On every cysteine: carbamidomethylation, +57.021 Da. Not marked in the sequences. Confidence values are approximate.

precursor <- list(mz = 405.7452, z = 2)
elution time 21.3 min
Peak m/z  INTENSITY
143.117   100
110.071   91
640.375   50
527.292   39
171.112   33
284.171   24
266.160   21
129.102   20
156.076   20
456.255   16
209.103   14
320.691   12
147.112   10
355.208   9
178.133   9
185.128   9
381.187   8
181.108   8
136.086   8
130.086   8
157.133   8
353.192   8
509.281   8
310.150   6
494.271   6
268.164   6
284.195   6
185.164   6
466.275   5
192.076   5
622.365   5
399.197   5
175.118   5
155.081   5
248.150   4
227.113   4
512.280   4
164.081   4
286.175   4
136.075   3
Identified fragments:
mz,ion
147.112,y1 +K
284.171,y2 +H
355.208,y3 +A
456.255,y4 +T
527.292,y5 +A
640.375,y6 +I
320.691,y6++
171.112,b2 +AV
284.195,b3 +I
129.102,y1-H2O
130.086,y1-NH3
266.160,y2-H2O
509.281,y5-H2O
622.365,y6-H2O
143.117,a2
157.133,int IA-CO
181.108,int AH-CO
185.128,int IA
209.103,int AH
268.164,int IAT-H2O
286.175,int IAT
310.150,int TAH
381.187,int ATAH
110.071,immonium H
Leading candidate: AVIATAHK
How sure: firm
Calculated mass: 809.4759 Da | Precursor error: -0.1 ppm | Cleavages seen: 6 of 7 | Source protein: glutamate dehydrogenase [NAD(P)(+)] (bma-gdh-1.1, A0A0K0JSW1) | Protein positions: 505-512 | Protein's organism: Brugia malayi | Precursor neutral mass: 809.476 Da

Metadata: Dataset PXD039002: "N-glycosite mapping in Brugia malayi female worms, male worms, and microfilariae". Sample: Brugia malayi. Recorded for this sample: material: microfilariae; time: microfilariae; treatment: PNGase F deglycosylation in 18O water; extract: total tryptic peptides (no enrichment). Digestion was done with trypsin. Peptides were fragmented with HCD and the spectra were recorded on Q Exactive.